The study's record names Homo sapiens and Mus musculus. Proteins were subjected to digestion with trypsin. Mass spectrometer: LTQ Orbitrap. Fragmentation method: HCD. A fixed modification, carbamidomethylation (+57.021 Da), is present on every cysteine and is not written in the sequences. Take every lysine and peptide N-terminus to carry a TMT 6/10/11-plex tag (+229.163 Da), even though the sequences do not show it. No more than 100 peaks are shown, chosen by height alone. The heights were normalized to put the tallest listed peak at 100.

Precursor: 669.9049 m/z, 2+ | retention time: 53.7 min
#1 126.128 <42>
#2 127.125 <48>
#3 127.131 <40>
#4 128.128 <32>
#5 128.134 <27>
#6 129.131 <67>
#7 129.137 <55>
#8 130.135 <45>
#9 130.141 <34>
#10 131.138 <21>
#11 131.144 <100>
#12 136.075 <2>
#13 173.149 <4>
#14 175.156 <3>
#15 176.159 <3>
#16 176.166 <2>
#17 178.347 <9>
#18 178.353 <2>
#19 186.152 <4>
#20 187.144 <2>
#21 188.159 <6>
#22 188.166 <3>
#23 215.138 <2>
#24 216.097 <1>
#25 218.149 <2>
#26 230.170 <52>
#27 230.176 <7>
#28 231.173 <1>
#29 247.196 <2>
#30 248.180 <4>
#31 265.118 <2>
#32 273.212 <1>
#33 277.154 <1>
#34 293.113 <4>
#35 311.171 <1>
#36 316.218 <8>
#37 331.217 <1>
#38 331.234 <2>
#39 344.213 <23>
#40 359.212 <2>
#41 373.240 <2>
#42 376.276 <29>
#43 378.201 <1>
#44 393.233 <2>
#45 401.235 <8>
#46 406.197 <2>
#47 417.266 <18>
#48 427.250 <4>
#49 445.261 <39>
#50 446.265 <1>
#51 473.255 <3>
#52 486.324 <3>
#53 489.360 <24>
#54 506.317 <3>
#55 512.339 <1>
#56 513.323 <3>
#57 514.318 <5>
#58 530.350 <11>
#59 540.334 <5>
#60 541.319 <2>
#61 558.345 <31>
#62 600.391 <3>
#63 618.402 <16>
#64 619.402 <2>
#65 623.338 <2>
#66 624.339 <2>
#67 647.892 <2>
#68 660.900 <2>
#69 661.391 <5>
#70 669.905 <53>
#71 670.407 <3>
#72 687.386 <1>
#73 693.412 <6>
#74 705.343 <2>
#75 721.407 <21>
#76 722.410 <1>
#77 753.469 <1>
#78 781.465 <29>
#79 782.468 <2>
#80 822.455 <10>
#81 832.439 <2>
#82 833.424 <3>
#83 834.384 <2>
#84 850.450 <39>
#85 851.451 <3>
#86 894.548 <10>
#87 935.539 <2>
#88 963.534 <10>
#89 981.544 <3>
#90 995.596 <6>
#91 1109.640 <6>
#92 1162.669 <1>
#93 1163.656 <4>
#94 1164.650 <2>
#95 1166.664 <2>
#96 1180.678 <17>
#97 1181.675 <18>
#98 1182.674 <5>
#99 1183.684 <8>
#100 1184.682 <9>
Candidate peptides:
- NTIYEIK 99%
Precursor error: -0.6 ppm | Explained intensity: 85% | Bonds covered: 6 of 6 | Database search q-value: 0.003 | Species: Mus musculus | Neutral mass: 1337.795 Da | Residues whose order the peaks leave open: none
Peak annotations: 126.128 [reporter], 127.125 [reporter], 127.131 [reporter], 128.128 [reporter], 128.134 [reporter], 129.131 [reporter], 129.137 [reporter], 130.135 [reporter], 130.141 [reporter], 131.138 [reporter], 131.144 [reporter], 136.075 [imm Y], 187.144 [int(TI-CO)], 215.138 [int(TI)], 230.170 [intact tag], 231.173 [intact tag M+1], 265.118 [int(YE-CO)], 277.154 [int(IY)], 293.113 [int(YE)], 316.218 [a1], 344.213 [b1], 376.276 [y1], 378.201 [int(TIY)], 406.197 [int(IYE)], 417.266 [a2], 427.250 [b2-H2O], 445.261 [b2], 446.265 [b2 M+1], 489.360 [y2], 530.350 [a3], 540.334 [b3-H2O], 541.319 [b3-NH3], 558.345 [b3], 600.391 [y3-H2O], 618.402 [y3], 619.402 [y3 M+1], 660.900 [p-H2O++], 661.391 [p-NH3++], 669.905 [p++], 670.407 [p++ M+1], 693.412 [a4], 721.407 [b4], 722.410 [b4 M+1], 781.465 [y4], 782.468 [y4 M+1], 822.455 [a5], 832.439 [b5-H2O], 833.424 [b5-NH3], 850.450 [b5], 851.451 [b5 M+1], 894.548 [y5], 935.539 [a6], 963.534 [b6], 995.596 [y6]